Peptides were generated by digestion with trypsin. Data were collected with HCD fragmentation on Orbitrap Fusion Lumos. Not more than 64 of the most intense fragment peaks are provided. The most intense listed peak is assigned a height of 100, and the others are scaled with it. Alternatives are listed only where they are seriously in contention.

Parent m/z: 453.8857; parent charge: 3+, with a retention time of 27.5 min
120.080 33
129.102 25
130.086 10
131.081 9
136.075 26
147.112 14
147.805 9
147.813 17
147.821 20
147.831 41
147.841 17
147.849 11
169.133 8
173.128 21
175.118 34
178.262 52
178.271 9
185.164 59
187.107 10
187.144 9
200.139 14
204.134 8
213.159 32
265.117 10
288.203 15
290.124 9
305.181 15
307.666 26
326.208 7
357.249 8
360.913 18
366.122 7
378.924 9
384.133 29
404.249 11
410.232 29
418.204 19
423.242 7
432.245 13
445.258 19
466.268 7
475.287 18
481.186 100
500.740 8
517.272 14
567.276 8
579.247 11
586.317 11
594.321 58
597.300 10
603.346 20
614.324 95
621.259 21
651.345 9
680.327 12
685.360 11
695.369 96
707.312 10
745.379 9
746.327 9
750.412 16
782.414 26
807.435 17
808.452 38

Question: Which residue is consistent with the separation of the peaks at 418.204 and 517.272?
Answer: The step is 99.068; valine (V) has residue mass 99.068 and matches it.

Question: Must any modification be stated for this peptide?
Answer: The answer is no.

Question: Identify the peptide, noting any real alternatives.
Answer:
- HMDPPPAPVQDR [99%]

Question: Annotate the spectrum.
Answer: y1 = 175.12; y5²⁺ = 307.67; b3-H2O = 366.12; b3 = 384.13; y3 = 418.20; b4 = 481.19; y4 = 517.27; y5-NH3 = 597.30; y5 = 614.32; precursor²⁺ = 680.33; y6 = 685.36; b7 = 746.33; y7 = 782.41

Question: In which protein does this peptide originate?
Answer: Microtubule associated protein 1B (MAP1B, A0A096NBM8, Papio anubis), residues 2313 to 2324.

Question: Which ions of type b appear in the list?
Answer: b3, b4 and b7.

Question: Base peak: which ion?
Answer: Ion b4 is the peak at m/z 481.186: the first 4 residues (HMDP), charge 1+.

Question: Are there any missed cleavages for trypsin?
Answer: It has none.